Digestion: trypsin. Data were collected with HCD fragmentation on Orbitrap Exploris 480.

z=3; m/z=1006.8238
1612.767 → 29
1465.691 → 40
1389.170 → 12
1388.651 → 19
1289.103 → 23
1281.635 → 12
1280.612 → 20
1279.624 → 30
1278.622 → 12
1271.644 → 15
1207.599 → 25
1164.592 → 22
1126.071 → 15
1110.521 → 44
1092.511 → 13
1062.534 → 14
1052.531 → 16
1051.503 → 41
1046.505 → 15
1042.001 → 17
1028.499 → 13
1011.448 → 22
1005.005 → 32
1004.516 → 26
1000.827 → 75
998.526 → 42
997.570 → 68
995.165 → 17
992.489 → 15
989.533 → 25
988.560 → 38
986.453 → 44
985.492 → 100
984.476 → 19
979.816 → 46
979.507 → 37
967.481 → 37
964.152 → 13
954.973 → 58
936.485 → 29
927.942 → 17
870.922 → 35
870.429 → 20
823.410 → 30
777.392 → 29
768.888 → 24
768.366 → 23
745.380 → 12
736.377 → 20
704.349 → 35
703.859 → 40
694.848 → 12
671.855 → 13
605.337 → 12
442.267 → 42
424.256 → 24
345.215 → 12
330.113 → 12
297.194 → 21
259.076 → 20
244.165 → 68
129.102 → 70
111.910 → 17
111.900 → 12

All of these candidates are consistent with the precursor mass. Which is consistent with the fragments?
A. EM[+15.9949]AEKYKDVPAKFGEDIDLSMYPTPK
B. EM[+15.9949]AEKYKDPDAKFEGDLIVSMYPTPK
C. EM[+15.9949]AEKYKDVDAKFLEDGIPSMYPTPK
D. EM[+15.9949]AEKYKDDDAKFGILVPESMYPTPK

Answer: A (EM[+15.9949]AEKYKDVPAKFGEDIDLSMYPTPK).

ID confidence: confident, 99%
Explained peaks:
129.102 y1-H2O
244.165 y2
259.076 b2-H2O
297.194 int. PAK
330.113 b3-H2O
345.215 y3
424.256 y4-H2O
442.267 y4
605.337 y5
694.848 b12-H2O(2+)
703.859 b12(2+)
736.377 y6
768.888 b13-NH3(2+)
777.392 b13(2+)
823.410 y7
870.429 b15(2+)
870.922 y15(2+)
927.942 b16(2+)
936.485 y8
954.973 y17(2+)
984.476 b17(2+)
985.492 prec-CH4SO(3+)
1000.827 prec-H2O(3+)
1004.516 y18(2+)
1011.448 b8
1042.001 b18(2+)
1051.503 y9
1092.511 b9-H2O
1110.521 b9
1126.071 y20(2+)
1164.592 y10
1207.599 y21(2+)
1271.644 y22(2+)
1278.622 b11
1279.624 y11
1289.103 b22(2+)
1465.691 y13
1612.767 y14